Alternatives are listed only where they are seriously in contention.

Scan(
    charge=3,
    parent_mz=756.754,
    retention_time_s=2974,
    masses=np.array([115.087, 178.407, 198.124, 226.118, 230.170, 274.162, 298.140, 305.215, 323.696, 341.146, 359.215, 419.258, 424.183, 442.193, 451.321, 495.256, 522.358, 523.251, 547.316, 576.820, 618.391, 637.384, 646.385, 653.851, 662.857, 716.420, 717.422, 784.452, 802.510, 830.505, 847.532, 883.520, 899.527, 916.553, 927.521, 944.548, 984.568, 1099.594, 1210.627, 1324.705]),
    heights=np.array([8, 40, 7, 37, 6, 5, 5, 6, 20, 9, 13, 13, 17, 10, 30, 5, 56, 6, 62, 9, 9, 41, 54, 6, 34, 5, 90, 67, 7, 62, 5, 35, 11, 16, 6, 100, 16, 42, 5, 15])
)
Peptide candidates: {"[TMTpro]-NQVALNPQN[Deamidated]TVFDAK[TMTpro]": "95%"}
Chemical formula: C88[13C]14H164N22[15N]4O31 | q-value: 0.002 | Taxon: Homo sapiens | Measured neutral mass: 2267.240 Da | Order not fixed by the main ion series: P7-Q8
Peaks accounted for:
- 451.321: y1
- 522.358: y2
- 637.384: y3
- 784.452: y4
- 883.520: y5
- 984.568: y6
- 1099.594: y7
- 1324.705: y9
- 662.857: y9 2+
- 419.258: b1
- 547.316: b2
- 646.385: b3
- 717.422: b4
- 830.505: b5
- 944.548: b6
- 1210.627: y8-NH3
- 653.851: y9-H2O 2+
- 927.521: b6-NH3
- 618.391: a3
- 802.510: a5
- 916.553: a6
- 198.124: internal-PQ-CO
- 226.118: internal-PQ
- 341.146: internal-PQN[Deamidated]
- 442.193: internal-PQN[Deamidated]T
- 305.215: whole tag

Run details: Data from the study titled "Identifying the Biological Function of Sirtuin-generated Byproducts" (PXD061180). Sampled organism(s): Homo sapiens. Sample details: strain: HCT116; material: cell lysate; extract: soluble fraction after 48-58 °C heat gradient; multiplexed treatments: water control, O-acetyl-ADP-ribose, ADP-ribose, nicotinamide, NAD, AMP (1 mM each). The proteins underwent trypsin digestion. MS2 spectra: HCD, acquired on Orbitrap Fusion Lumos.